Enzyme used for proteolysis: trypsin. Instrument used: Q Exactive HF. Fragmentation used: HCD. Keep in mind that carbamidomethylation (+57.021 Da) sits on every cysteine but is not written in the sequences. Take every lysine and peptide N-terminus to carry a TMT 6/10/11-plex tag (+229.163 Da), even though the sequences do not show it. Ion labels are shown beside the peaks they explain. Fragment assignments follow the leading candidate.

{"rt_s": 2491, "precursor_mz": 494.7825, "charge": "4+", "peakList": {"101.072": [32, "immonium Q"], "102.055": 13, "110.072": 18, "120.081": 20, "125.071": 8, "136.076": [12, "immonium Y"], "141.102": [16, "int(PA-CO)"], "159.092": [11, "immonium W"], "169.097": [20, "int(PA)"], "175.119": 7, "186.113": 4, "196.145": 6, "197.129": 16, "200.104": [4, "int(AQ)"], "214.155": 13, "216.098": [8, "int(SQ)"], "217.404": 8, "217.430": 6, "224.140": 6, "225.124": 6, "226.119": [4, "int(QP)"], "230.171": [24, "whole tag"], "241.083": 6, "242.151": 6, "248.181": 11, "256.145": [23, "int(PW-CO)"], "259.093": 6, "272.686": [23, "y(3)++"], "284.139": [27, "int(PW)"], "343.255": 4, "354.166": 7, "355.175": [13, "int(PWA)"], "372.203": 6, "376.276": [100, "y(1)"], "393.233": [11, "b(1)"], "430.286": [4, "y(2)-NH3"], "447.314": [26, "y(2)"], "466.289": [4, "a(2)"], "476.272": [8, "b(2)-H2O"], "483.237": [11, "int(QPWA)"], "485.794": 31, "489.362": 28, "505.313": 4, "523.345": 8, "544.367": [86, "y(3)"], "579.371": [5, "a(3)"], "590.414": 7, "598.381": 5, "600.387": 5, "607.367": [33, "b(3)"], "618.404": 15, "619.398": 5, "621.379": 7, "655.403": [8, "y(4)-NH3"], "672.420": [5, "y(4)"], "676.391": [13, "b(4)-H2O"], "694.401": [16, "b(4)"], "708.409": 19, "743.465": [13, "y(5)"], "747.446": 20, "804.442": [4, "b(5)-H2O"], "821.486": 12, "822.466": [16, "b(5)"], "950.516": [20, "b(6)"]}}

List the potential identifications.
YTLSQQPWAQPAK
Assignment confidence: 99%

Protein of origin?
Conserved oligomeric Golgi complex subunit 3 (Cog3, A0ABK0LEZ8), residues 799 to 811; number of other genes with the same peptide: 1.